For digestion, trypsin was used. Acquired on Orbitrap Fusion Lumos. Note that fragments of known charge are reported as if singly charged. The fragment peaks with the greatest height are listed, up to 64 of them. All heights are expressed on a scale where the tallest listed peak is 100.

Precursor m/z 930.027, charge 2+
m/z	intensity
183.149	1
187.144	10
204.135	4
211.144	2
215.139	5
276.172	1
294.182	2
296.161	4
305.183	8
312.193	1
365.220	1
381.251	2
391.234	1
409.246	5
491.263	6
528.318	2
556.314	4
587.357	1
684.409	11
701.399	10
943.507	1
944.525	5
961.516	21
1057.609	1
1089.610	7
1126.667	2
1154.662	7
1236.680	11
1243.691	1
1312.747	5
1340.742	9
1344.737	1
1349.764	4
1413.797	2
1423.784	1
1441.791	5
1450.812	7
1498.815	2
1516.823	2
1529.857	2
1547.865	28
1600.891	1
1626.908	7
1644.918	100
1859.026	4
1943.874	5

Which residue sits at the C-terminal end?
K, lysine.

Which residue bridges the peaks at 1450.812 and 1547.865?
Delta = 97.053; match: proline (P) (residue mass 97.053).

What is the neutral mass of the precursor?
1858.039 Da, found by subtracting 1.00728 from the m/z and multiplying the difference by 2.

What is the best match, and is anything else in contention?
{"TLPPTIFKPYPLWTGK": "99%"}

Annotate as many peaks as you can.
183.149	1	int. LP-CO
187.144	10	a2
204.135	4	y2
211.144	2	int. LP
215.139	5	b2
276.172	1	int. FK
294.182	2	b3-H2O
296.161	4	int. PPT
305.183	8	y3
312.193	1	b3
365.220	1	n/a
381.251	2	a4
391.234	1	b4-H2O
409.246	5	b4
491.263	6	y4
528.318	2	n/a
556.314	4	int. PPTIF
587.357	1	int. PTIFK
684.409	11	int. PPTIFK
701.399	10	y6
943.507	1	y8-H2O
944.525	5	n/a
961.516	21	y8
1057.609	1	n/a
1089.610	7	y9
1126.667	2	n/a
1154.662	7	n/a
1236.680	11	y10
1243.691	1	n/a
1312.747	5	n/a
1340.742	9	n/a
1344.737	1	n/a
1349.764	4	y11
1413.797	2	n/a
1423.784	1	n/a
1441.791	5	n/a
1450.812	7	y12
1498.815	2	n/a
1516.823	2	n/a
1529.857	2	y13-H2O
1547.865	28	y13
1600.891	1	n/a
1626.908	7	y14-H2O
1644.918	100	y14
1859.026	4	n/a
1943.874	5	n/a

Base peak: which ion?
m/z 1644.918 is identified as y14, representing the last 14 residues (PPTIFKPYPLWTGK), charge 1+.

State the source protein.
DNA-directed RNA polymerase I subunit RPA190 (RPA190, P10964), residues 714 to 729.

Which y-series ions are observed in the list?
y2, y3, y4, y6, y8, y9, y10, y11, y12, y13 and y14.